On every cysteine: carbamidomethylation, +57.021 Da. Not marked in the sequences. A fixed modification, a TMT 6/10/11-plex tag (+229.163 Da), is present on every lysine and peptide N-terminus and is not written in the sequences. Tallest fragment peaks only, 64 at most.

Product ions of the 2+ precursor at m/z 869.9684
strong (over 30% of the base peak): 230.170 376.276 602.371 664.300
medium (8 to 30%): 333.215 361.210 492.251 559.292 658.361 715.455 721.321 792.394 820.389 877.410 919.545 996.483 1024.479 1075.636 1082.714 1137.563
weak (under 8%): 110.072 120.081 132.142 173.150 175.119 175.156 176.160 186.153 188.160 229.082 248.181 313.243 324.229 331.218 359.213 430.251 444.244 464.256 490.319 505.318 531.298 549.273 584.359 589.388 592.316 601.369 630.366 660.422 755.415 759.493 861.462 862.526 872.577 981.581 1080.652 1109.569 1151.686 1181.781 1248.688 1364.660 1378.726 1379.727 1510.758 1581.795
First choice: MMGDGVGFIPEK
Posterior probability: 99%
PTMs: only the fixed ones
Chemical formula: C72[13C]8H129N15[15N]2O21S2
Monoisotopic mass: 1737.9199 Da
Mass error: +1.3 ppm
Residues whose order the peaks leave open: none
Fragment matches:
376.276: y1
505.318: y2
602.371: y3
715.455: y4
862.526: y5
919.545: y6
1075.636: y8
1378.726: y11
361.210: b1
492.251: b2
549.273: b3
664.300: b4
721.321: b5
820.389: b6
877.410: b7
1024.479: b8
1137.563: b9
584.359: y3-H2O
333.215: a1
464.256: a2
792.394: a6
996.483: a8
1109.569: a9
120.081: imm(F)
230.170: cleaved tag

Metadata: Source species: Staphylococcus aureus. Recorded for this sample: tmt mix: ticagrelor doses and temperatures (2D thermal proteome profiling). Digested with trypsin. Analysis was carried out on Q Exactive.